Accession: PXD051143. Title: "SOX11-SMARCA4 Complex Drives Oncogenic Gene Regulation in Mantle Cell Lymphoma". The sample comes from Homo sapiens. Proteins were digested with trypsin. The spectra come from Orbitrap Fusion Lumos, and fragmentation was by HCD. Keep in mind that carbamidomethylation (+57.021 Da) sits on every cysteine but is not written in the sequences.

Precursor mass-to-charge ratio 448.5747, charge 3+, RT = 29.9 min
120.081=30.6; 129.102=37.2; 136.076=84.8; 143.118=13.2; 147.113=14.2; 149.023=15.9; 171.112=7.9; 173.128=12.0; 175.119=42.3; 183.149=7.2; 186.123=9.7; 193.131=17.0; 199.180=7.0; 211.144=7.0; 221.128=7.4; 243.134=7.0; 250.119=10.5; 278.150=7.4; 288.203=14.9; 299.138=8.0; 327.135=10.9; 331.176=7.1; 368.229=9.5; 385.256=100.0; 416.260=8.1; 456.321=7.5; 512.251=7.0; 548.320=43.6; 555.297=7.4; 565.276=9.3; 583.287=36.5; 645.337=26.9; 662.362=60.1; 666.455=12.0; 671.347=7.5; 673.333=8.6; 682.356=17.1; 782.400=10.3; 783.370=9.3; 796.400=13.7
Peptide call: GKYYAVNYPLR
Certainty: confident, 99%
Modified residues: none; Chemical formula: C64H94N16O16; Monoisotopic mass: 1342.7034 Da; Error: -0.8 ppm; Bond coverage: 8 of 10; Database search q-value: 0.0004; From protein: Histone deacetylase 1 (HDAC1, Q13547); Location: 219-229; Residues the ladder does not order: G1-K2
Explained peaks:
136.08  imm. Y
143.12  internal AV-CO
171.11  internal AV
175.12  y1
183.15  internal PL-CO
186.12  b2
193.13  y3++
211.14  internal PL
288.20  y2
299.14  internal YY-CO
327.14  internal YY
331.18  b3-H2O
368.23  y3-NH3
385.26  y3
512.25  b4
548.32  y4
565.28  b5-H2O
583.29  b5
645.34  y5-NH3
662.36  y5
682.36  b6
796.40  b7